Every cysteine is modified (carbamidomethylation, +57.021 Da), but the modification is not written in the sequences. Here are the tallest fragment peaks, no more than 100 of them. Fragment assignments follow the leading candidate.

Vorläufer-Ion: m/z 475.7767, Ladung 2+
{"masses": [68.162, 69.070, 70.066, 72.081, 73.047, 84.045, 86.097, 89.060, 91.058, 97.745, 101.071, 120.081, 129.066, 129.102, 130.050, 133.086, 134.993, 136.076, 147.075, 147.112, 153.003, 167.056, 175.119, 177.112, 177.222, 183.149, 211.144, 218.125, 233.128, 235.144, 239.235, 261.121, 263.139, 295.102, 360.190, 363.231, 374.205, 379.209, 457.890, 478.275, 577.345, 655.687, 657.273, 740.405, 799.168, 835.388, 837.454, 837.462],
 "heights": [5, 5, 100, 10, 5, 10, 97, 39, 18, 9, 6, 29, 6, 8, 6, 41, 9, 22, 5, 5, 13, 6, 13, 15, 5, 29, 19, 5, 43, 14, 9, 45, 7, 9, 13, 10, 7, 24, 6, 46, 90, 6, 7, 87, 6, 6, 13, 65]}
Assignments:
imm P 70.066
imm V 72.081
imm L/I 86.097
imm F 120.081
imm Y 136.076
y1 175.119
a2 183.149
b2 211.144
int(PY-CO) 233.128
int(YV-CO) 235.144
int(PY) 261.121
int(YV) 263.139
int(PYV) 360.190
b3 374.205
y3 379.209
y4 478.275
y5 577.345
y6 740.405
y7 837.462
Best match: LPYVVFGR, high, 99%
Elemental formula: C47H71N11O10
Calculated monoisotopic mass: 949.5385 Da
Mass error: +0.3 ppm
Bond coverage: 6 of 7
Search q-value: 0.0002
Stretches of unproven order: F6-G7

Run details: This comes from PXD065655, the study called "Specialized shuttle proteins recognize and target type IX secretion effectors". The specimen is from Flavobacterium johnsoniae. Experimental condition: strain: CJ1827 (streptomycin-resistant derivative of ATCC 17061); material: cell lysate; medium: Casitone Yeast Extract (CYE); extract: anti-GFP co-immunoprecipitation after DSSO cross-linking. Proteolytic enzyme: trypsin. Which instrument? Q Exactive Plus. Fragment m/z values are singly charged equivalents where a charge could be assigned, and as recorded otherwise.